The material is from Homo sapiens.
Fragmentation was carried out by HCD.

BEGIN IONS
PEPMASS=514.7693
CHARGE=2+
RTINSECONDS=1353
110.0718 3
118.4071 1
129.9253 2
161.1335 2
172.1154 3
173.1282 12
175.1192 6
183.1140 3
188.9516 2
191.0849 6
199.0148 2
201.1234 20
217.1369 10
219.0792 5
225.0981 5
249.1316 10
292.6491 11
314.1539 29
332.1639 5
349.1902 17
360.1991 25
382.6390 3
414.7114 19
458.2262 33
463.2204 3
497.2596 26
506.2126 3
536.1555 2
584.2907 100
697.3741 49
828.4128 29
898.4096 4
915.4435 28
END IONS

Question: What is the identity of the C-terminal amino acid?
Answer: Arginine, written R.

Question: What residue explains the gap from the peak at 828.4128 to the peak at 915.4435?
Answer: Between the peaks lies a gap of 87.0307, matching serine (S), for which the residue mass is 87.0320.

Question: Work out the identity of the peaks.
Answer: 110.0718 (imm. H), 173.1282 (a2), 175.1192 (y1), 183.1140 (b2-H2O), 191.0849 (internal-SM-CO), 201.1234 (b2), 219.0792 (internal-SM), 225.0981 (internal-SH), 249.1316 (y4 2+), 292.6491 (y5 2+), 314.1539 (b3-H2O), 332.1639 (b3), 349.1902 (y6 2+), 360.1991 (y3), 414.7114 (y7 2+), 458.2262 (y8 2+), 497.2596 (y4), 584.2907 (y5), 697.3741 (y6), 828.4128 (y7), 915.4435 (y8)

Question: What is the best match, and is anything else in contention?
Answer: LSMISHGQR
Estimated probability: 0.99

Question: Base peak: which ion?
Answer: m/z 584.2907 represents y5, namely the last 5 residues (SHGQR), charge 1+.

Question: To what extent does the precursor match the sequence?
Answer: The computed m/z is 514.7689; the error is therefore +0.7 ppm.